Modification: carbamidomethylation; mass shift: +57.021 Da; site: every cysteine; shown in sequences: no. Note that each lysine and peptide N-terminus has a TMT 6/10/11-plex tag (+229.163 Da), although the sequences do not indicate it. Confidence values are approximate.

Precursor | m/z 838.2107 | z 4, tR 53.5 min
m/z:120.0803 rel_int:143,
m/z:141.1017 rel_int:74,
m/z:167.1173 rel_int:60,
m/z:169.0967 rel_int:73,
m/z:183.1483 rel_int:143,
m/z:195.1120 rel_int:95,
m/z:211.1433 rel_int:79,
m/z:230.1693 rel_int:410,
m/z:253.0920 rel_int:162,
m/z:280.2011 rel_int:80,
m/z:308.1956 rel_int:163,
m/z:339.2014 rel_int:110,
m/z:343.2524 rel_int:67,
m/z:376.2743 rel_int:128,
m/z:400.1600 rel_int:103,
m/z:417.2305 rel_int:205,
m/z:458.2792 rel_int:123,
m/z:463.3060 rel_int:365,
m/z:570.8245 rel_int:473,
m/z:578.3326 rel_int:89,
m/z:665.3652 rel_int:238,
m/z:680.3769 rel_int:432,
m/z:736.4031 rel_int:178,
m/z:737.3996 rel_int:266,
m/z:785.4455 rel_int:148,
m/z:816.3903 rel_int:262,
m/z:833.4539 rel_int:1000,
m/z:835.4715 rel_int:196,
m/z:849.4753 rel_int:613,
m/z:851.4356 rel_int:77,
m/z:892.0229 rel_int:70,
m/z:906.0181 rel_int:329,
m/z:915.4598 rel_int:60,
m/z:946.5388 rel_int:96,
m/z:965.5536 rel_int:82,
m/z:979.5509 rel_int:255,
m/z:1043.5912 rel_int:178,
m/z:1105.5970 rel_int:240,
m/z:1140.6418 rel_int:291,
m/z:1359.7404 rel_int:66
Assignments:
imm. F 120.0803
internal PA-CO 141.1017
internal PP-CO 167.1173
internal PA 169.0967
internal PL-CO 183.1483
internal PP 195.1120
internal PL 211.1433
intact tag 230.1693
internal HD 253.0920
internal PPL 308.1956
internal PLQ 339.2014
b1 343.2524
y1 376.2743
internal FHD 400.1600
y6^2 417.2305
b2 458.2792
y2 463.3060
y9^2 570.8245
y3 578.3326
y4 665.3652
b8^2 680.3769
y5 736.4031
b15^3 737.3996
b10^2 785.4455
b5 816.3903
y6 833.4539
b11^2 849.4753
b12^2 906.0181
b6 915.4598
y7 946.5388
b13^2 979.5509
y8 1043.5912
b15^2 1105.5970
y9 1140.6418
b8 1359.7404
Top candidate: IDENDVSKPLQIFHDPPLPASDSK, probability 99%
Mods: only the fixed ones; Monoisotopic mass: 3348.8174 Da; Precursor error: -1.1 ppm; Share of listed intensity explained: 94%; Bond coverage: 18 of 23; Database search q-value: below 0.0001; Neutral mass: 3348.814 Da

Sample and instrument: This sample is of Homo sapiens origin. Recorded for this sample: strain: SaOS-2; material: osteosarcoma cells; tmt mix: MST4 overexpression and empty vector control, three replicates each. Protein cleavage by trypsin. Spectra were recorded on Orbitrap Fusion using HCD fragmentation.